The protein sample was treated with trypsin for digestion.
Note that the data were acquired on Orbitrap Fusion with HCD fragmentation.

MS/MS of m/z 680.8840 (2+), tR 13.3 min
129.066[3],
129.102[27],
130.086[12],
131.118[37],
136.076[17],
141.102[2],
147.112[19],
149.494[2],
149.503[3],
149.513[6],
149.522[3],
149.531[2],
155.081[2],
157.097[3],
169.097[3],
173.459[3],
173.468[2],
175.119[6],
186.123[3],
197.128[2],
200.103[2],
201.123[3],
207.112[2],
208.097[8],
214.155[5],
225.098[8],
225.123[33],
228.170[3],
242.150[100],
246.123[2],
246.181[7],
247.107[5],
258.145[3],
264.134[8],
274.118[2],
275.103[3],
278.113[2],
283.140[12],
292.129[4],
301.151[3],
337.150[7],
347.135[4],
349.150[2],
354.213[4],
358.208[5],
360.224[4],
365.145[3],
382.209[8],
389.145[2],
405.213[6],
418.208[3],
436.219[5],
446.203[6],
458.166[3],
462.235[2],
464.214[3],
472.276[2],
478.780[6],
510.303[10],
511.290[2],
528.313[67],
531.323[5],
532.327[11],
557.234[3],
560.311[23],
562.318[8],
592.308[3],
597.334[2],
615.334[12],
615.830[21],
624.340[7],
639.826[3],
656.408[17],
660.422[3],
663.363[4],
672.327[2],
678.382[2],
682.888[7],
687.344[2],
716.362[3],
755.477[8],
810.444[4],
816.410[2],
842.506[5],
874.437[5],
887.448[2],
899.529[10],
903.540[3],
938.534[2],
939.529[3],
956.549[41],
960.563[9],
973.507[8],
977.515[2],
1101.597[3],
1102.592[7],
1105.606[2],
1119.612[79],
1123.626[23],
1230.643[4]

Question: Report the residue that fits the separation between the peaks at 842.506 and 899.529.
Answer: The gap amounts to 57.023; the matching residue is glycine (G) at residue mass 57.021.

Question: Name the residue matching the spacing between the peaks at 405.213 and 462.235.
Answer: The two peaks differ by 57.022; this matches glycine (G), residue mass 57.021.

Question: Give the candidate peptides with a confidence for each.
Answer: IQYGGSVKPANVK (prob. 99%)

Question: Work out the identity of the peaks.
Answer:
- y1-18, 129.10
- y1-17, 130.09
- imm(Y), 136.08
- int. PA-28, 141.10
- y1, 147.11
- int. PA, 169.10
- a2, 214.16
- b2-17, 225.12
- y2-18, 228.17
- b2, 242.15
- y2, 246.18
- int. QY-28, 264.13
- int. YGG, 278.11
- int. PAN, 283.14
- int. QY, 292.13
- int. GGSV, 301.15
- int. QYG, 349.15
- y3, 360.22
- int. YGGS, 365.15
- int. PANV, 382.21
- b3, 405.21
- b4, 462.24
- y10^2, 478.78
- y5-17, 511.29
- y5, 528.31
- y11^2, 560.31
- y12-18^2, 615.33
- y12-17^2, 615.83
- y12^2, 624.34
- y6, 656.41
- b7-18, 687.34
- y7, 755.48
- y8, 842.51
- y9, 899.53
- y10-18, 938.53
- y10-17, 939.53
- y10, 956.55
- y11-18, 1101.60
- y11-17, 1102.59
- y11, 1119.61
- y12-17, 1230.64

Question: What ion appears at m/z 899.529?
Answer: Assignment for m/z 899.529: y9, i.e. the last 9 residues (GSVKPANVK), charge 1+.

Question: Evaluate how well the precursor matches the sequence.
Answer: Expected m/z 680.8828; deviation +1.8 ppm.